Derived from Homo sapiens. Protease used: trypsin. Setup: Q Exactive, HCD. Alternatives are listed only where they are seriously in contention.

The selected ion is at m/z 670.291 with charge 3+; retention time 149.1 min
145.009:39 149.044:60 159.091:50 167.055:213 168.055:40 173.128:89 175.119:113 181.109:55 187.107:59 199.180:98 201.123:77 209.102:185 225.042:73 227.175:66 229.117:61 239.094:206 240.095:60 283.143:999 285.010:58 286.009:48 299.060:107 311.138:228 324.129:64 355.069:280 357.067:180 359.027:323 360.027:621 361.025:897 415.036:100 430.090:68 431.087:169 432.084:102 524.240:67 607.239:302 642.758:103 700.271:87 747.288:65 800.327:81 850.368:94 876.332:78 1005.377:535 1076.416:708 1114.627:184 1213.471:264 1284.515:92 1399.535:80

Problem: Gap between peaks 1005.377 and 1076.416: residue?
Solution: The match is alanine (A): gap 71.039, residue mass 71.037.

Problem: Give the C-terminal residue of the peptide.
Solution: R = arginine.

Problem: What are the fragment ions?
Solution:
175.119 y1+ +R
747.288 y5+
876.332 y6+ +E
1005.377 y7+ +E
1076.416 y8+ +A
1213.471 y9+ +H
607.239 y9++
1284.515 y10+ +A
642.758 y10++
1399.535 y11+ +D
700.271 y11++
800.327 y13++ +SI
311.138 b2+ +YF
283.143 a2+
173.128 SI-CO internal
181.109 AH-CO internal
187.107 VS internal
201.123 SI internal
209.102 AH internal
229.117 ID internal
324.129 DAH internal

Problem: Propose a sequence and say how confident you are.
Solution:
#1 YFVSIDAHAEEC(+45.99)FFER, probability 99%

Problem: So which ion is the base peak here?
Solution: The identity of the m/z 283.143 peak is a2+: the first 2 residues (YF), charge 1+, minus CO.

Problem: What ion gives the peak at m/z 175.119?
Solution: Identity of m/z 175.119: y1+ - the last residue (R), charge 1+.

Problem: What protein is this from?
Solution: Transmembrane emp24 domain-containing protein 2 (TMED2, Q15363), residues 21 to 36.